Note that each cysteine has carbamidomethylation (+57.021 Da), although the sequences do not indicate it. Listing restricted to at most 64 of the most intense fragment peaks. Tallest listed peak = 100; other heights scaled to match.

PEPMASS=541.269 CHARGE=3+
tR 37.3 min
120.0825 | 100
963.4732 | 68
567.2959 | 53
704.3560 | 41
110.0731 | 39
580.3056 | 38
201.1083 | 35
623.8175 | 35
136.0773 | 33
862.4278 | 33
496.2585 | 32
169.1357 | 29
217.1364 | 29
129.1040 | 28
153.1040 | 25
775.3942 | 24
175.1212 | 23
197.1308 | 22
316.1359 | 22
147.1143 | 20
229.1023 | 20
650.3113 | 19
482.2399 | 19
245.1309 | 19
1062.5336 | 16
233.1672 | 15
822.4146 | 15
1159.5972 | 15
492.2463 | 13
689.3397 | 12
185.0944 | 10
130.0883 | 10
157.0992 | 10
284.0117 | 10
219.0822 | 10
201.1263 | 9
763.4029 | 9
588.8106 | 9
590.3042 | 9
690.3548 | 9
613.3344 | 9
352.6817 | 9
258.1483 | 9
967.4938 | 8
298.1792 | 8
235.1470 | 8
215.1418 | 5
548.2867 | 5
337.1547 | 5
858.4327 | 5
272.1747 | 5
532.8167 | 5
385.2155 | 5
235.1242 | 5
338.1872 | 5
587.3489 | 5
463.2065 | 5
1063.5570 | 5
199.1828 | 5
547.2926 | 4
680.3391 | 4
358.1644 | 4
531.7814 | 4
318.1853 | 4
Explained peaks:
175.1212	y1+
338.1872	y2+
496.2585	y4+
567.2959	y5+
704.3560	y6+
352.6817	y6++
775.3942	y7+
862.4278	y8+
963.4732	y9+
482.2399	y9++
1062.5336	y10+
531.7814	y10++
1159.5972	y11+
580.3056	y11++
623.8175	y12++
689.3397	y13++
492.2463	y14+++
245.1309	b2+
463.2065	b4+
680.3391	y13-H2O++
358.1644	b3-H2O+
217.1364	a2+
157.0992	int SP-CO
169.1357	int PV-CO
185.0944	int SP
197.1308	int PV
201.1083	int PM-CO
201.1263	int VT
219.0822	int MS
229.1023	int PM
298.1792	int PVT
316.1359	int PMS
385.2155	int SPVT
110.0731	immonium H
120.0825	immonium F
136.0773	immonium Y
Shortlist:
#1 FPMSPVTSAHAGTYR [0.99]
Modifications: none
Elemental formula: C72H108N20O21S
Intensity explained: 76%
Bond coverage: 13 of 14

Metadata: The sample derives from Homo sapiens. Fragmentation type: HCD.